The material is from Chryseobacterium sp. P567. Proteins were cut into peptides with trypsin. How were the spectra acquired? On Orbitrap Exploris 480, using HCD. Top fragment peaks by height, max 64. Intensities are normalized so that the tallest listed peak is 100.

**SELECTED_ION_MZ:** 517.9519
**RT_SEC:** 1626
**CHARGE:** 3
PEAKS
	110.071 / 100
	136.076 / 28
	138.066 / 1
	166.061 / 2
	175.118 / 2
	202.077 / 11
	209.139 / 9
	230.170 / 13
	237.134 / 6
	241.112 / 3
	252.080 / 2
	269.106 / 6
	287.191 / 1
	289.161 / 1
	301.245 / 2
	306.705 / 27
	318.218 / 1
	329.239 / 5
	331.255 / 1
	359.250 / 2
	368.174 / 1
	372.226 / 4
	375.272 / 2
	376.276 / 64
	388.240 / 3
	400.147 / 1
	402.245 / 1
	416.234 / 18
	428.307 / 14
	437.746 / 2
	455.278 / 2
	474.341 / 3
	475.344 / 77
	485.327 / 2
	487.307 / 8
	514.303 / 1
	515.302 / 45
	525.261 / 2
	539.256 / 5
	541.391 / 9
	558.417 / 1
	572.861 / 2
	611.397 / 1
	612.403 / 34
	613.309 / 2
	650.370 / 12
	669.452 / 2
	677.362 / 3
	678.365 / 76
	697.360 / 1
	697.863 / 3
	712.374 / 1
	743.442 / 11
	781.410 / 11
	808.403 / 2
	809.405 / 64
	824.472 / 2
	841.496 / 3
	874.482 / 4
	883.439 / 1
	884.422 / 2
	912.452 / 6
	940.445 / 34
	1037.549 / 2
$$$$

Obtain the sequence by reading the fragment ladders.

Precursor m/z 517.9519, charge 3+, neutral mass 1550.834 Da.

y series, reading in from the C-terminus, initial value water plus a proton (19.018):
y1 376.276: +357.258 = K(+229.16)
y2 475.344: +99.068 = V
y3 612.403: +137.059 = H
y4 743.442: +131.039 = M
y5 874.482: +131.040 = M
y6 1037.549: +163.067 = Y
From: last y ion; to: whole peptide (MH+); difference: 514.29 = possibly E + R, or V + W, after taking off the terminal +229.16 (order not shown)

Take a proton (1.007) as the start and read the b series from the N-terminus:
b1 287.191: +286.184 = G with the terminal +229.16
b2 416.234: +129.043 = E
b3 515.302: +99.068 = V
b4 678.365: +163.063 = Y
b5 809.405: +131.040 = M
b6 940.445: +131.040 = M
Difference between MH+ less water and the last b ion: 593.39 = a stretch of undetermined residues

Peptide: (+229.16)-GEVYMMHVK(+229.16) | calculated mass: 1550.835 Da.

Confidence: 99%
Annotated peaks: 376.276 [y1], 475.344 [y2], 612.403 [y3], 306.705 [y3 2+], 743.442 [y4], 372.226 [y4 2+], 874.482 [y5], 437.746 [y5 2+], 1037.549 [y6], 287.191 [b1], 416.234 [b2], 515.302 [b3], 678.365 [b4], 809.405 [b5], 940.445 [b6], 539.256 [b7 2+], 359.250 [y1-NH3], 388.240 [a2], 487.307 [a3], 650.370 [a4], 781.410 [a5], 912.452 [a6], 209.139 [int(HV-CO)], 237.134 [int(HV)], 241.112 [int(MH-CO)], 269.106 [int(MH)], 368.174 [int(MHV)], 400.147 [int(MMH)], 110.071 [Imm-H], 136.076 [Imm-Y], 230.170 [tag ion]